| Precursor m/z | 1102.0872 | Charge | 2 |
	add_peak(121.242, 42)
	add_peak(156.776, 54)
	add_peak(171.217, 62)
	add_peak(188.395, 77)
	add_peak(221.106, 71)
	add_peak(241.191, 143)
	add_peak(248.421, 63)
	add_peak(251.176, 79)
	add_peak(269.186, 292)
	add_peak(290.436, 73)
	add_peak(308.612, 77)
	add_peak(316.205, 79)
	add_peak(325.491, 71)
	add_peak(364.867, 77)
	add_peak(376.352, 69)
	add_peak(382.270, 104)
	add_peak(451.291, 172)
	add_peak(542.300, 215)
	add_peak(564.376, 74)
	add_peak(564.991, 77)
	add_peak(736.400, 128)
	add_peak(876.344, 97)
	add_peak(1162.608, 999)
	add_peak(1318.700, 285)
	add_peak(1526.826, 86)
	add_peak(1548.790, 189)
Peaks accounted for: a2 at 241.19 | b2-18 at 251.18 | b2 at 269.19 | b3 at 382.27 | b4 at 542.30 | y6 at 736.40 | y10 at 1162.61 | y12 at 1318.70 | y14 at 1548.79
Hits: {"(+42.01)-LIIC(+57.02)ITEGVPTLDVVEAYR": "40%"}
Precursor neutral mass: 2202.160 Da

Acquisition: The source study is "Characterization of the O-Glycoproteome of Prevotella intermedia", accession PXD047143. Material from Prevotella intermedia ATCC 25611 = DSM 20706 was analysed. Protease for the digest: trypsin. Instrument: Orbitrap Fusion Lumos.